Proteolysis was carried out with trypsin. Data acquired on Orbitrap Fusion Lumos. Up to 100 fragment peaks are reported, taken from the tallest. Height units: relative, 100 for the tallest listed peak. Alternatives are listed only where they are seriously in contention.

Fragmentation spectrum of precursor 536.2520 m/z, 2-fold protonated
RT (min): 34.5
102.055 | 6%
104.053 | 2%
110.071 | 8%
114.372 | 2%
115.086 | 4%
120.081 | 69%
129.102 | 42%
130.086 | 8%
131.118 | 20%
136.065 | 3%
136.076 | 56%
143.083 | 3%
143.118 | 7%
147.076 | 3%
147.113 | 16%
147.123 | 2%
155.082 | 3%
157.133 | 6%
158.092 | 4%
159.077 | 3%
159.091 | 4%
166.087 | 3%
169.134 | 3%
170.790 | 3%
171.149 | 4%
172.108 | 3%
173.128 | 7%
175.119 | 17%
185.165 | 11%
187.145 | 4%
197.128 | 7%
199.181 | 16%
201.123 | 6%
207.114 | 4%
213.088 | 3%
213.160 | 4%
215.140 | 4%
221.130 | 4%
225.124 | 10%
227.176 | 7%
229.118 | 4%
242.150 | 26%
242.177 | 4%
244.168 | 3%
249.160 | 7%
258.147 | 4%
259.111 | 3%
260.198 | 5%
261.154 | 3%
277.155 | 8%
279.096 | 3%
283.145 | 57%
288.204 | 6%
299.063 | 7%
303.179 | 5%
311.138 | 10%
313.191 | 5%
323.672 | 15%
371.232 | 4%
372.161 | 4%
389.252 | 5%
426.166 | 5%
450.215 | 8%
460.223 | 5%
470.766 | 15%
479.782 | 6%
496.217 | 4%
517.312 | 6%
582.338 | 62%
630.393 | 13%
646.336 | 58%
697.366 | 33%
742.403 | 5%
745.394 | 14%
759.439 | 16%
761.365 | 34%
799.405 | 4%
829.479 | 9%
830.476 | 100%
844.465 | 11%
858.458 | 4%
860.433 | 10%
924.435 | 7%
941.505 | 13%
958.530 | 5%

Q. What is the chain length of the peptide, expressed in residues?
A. It contains 9 residues.

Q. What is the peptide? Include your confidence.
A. FYDPVM[Oxidation]GAR, probability 0.99

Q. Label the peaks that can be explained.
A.
  120.081 immonium F
  582.338 y6-CH4SO
  646.336 y6
  283.145 a2
  136.076 immonium Y
  761.365 y7
  697.366 y7-CH4SO
  175.119 y1
  323.672 y6^2
  311.138 b2
  860.433 y8-CH4SO
  450.215 y4
  924.435 y8
  426.166 b3
  303.179 y3
  158.092 y1-NH3
  104.053 immonium M

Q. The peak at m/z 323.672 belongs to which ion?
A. Identity of m/z 323.672: y6^2 - the last 6 residues (PVMGAR), charge 2+.

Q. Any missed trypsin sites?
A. It has none.

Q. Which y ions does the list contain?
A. y1, y3, y4, y6, y7 and y8.